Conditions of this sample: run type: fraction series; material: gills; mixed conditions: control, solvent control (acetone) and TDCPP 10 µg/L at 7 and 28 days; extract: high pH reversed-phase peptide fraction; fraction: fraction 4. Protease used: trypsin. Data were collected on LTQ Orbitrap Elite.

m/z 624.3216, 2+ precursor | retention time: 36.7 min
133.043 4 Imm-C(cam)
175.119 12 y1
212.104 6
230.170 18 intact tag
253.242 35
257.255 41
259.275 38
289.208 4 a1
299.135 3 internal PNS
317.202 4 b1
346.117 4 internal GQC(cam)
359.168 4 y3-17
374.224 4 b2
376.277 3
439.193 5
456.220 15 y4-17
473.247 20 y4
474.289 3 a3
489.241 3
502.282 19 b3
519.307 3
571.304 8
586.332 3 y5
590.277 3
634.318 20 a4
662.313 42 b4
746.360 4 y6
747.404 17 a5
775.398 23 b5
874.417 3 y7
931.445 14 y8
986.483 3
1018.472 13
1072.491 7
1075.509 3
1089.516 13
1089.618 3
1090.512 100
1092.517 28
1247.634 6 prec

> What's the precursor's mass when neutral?
Computed: 1246.629 Da. Method: (m/z − 1.00728) × 2.

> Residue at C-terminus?
R (arginine).

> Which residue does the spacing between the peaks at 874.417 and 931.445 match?
Taking the difference yields 57.028, in agreement with glycine (G), residue mass 57.021.

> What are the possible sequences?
{"(tmt)-SGQC(cam)IPNSR": "99%"}